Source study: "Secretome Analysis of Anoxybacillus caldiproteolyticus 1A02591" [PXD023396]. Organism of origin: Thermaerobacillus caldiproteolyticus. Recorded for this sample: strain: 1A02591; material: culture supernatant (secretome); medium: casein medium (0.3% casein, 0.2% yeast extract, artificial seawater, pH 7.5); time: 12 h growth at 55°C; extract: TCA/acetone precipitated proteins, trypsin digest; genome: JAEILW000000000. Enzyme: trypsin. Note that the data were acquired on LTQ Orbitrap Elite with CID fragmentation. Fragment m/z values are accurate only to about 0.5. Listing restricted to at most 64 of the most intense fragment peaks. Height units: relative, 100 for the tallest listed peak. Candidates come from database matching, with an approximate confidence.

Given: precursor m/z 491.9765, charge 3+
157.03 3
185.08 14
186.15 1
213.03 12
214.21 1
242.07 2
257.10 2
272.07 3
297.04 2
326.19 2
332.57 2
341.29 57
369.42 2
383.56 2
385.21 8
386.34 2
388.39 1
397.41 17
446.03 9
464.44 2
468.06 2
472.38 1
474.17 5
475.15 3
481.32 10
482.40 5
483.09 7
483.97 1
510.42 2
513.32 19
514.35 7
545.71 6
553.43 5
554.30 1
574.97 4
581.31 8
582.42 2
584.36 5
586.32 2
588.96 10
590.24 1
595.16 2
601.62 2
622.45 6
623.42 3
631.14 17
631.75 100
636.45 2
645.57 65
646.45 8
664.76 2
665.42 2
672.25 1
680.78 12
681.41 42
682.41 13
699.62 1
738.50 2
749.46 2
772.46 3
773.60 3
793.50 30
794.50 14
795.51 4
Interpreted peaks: 185.08 [a2+], 213.03 [b2+], 272.07 [y2+], 341.29 [y6++], 385.21 [y3+], 386.34 [y3+ isotope], 397.41 [b7++], 446.03 [b8++], 481.32 [b9++], 513.32 [y4+], 514.35 [y4+ isotope], 574.97 [y10++], 584.36 [y5+], 631.75 [y11++], 680.78 [y12++], 681.41 [y6+], 682.41 [y6+ isotope], 793.50 [b7+], 794.50 [b7+ isotope]
Proposed peptide: IVLKPLEPAQLPR (very strong, 99%)
PTMs: none; Chemical formula: C69H120N18O17; Theoretical neutral mass: 1472.9079 Da; Backbone bonds with an ion: 8 of 12; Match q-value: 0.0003; Measured neutral mass: 1472.908 Da